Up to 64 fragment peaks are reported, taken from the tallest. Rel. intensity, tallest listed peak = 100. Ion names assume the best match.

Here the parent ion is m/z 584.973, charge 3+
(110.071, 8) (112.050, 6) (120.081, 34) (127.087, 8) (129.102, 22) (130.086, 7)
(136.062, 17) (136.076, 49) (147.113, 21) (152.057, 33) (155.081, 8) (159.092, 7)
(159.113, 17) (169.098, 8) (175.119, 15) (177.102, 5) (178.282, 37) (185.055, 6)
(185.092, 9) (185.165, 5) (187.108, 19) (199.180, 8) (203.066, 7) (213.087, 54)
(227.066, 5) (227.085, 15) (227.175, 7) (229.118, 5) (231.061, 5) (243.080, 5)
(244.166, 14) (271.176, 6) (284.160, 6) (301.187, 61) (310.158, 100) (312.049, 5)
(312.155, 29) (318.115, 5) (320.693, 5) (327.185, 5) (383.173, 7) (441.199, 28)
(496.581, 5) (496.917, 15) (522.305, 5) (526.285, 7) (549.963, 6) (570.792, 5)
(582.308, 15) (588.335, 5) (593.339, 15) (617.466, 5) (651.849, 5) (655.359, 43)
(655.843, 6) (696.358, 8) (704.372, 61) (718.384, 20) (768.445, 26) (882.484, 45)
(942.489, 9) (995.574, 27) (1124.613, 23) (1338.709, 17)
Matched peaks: 147.113 y1, 244.166 y2, 301.187 y3, 655.359 y4, 768.445 y5, 882.484 y6, 995.574 y7, 1124.613 y8, 1338.709 y10, 718.384 y11 2+, 187.108 b2, 129.102 y1-H2O, 130.086 y1-NH3, 284.160 y3-NH3, 169.098 b2-H2O, 159.113 a2, 312.155 int. PDV, 441.199 int. PDVE, 582.308 int. NLK(bio)
Best match: VSMPDVELNLK(bio)GPK
Estimated confidence: 0.90
PTMs: biotinylation on K11
Chemical formula: C77H129N19O23S2
Theoretical neutral mass: 1751.8950 Da
Backbone bonds with an ion: 11 of 13
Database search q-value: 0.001
Species: Mus musculus
Observed mass: 1751.897 Da

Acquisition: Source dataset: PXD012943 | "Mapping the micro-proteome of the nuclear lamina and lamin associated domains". Sample: Mus musculus. Proteins were digested with trypsin. How were the spectra acquired? On LTQ Orbitrap, using HCD.